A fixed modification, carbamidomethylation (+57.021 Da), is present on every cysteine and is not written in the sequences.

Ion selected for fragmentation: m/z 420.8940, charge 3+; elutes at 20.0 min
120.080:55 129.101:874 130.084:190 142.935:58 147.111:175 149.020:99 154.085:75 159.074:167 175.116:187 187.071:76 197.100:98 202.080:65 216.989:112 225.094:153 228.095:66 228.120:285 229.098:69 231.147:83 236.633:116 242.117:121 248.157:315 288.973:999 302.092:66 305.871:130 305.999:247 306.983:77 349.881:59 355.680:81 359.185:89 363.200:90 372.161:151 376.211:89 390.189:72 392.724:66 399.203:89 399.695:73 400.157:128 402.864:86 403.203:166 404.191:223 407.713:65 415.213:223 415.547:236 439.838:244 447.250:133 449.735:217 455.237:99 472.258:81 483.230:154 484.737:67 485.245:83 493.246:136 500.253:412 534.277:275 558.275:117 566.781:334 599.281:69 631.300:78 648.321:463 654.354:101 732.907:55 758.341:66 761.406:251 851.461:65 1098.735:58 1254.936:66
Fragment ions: 147.111 = y1 +K; 248.157 = y2 +T; 376.211 = y3 +Q; 447.250 = y4 +A; 534.277 = y5 +S; 648.321 = y6 +N; 761.406 = y7 +L; 449.735 = y8^2 +H; 493.246 = y9^2 +S; 566.781 = y10^2 +F; 363.200 = b3 +KFS; 500.253 = b4 +H; 407.713 = b7^2 +LNS; 129.101 = y1-H2O; 130.084 = y1-NH3; 359.185 = y3-NH3; 631.300 = y6-NH3; 484.737 = y9-NH3^2; 558.275 = y10-NH3^2; 483.230 = b4-NH3; 242.117 = b4-NH3^2; 355.680 = b6-NH3^2; 399.203 = b7-NH3^2; 472.258 = a4; 415.213 = precursor-NH3^3; 372.161 = int FSH; 485.245 = int FSHL; 120.080 = imm F; 415.547 = precursor-NH3^3+i
ID: KFSHLNSAQTK
P(correct): 0.99
Modifications: none
Error: -1.6 ppm
Share of listed intensity explained: 53%
Backbone bonds with an ion: 10 of 10
Precursor neutral mass: 1259.660 Da
Order not shown by the fragments: none

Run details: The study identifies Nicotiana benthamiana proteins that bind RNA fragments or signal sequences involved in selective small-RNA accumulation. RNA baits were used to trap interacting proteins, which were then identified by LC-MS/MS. Proteolysis was carried out with trypsin. The fragmentation method was HCD, and the measurements were made on Orbitrap Exploris 480.